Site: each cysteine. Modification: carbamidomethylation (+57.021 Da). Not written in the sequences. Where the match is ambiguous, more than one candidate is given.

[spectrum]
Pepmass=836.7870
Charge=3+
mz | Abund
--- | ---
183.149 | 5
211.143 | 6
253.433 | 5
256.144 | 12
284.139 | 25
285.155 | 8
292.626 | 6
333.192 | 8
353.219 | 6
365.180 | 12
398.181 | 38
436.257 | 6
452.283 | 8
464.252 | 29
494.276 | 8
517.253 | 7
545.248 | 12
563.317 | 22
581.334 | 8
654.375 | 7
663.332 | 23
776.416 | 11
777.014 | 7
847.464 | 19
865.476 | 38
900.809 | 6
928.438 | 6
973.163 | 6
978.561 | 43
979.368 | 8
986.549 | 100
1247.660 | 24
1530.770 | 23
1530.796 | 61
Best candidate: EPVGVVGQVIPWNFPLLMQAWK, probability 0.90
PTMs: none; Backbone bonds with an ion: 8 of 21; Cleavage: one end was not made by the enzyme
Marked peaks: 333.19 y(2) +WK; 663.33 y(5) +MQA; 776.42 y(6) +L; 986.55 y(8) +PL; 1247.66 y(10) +NF; 1530.80 y(12) +PW; 581.33 b(6); 865.48 b(9) +GQV; 978.56 b(10) +I; 365.18 b(4)-H2O; 464.25 b(5)-H2O; 563.32 b(6)-H2O; 847.46 b(9)-H2O; 183.15 internal IP-CO; 211.14 internal IP; 256.14 internal PW-CO; 284.14 internal PW; 285.16 internal VGQ; 353.22 internal PVGV; 398.18 internal PWN; 452.28 internal PVGVV; 545.25 internal PWNF

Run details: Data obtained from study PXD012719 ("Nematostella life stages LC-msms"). Source organism: Nematostella vectensis. Enzyme: trypsin. The measurements were made on Q Exactive. Processing: isotope clusters collapsed and converted to charge 1; other peaks left as measured.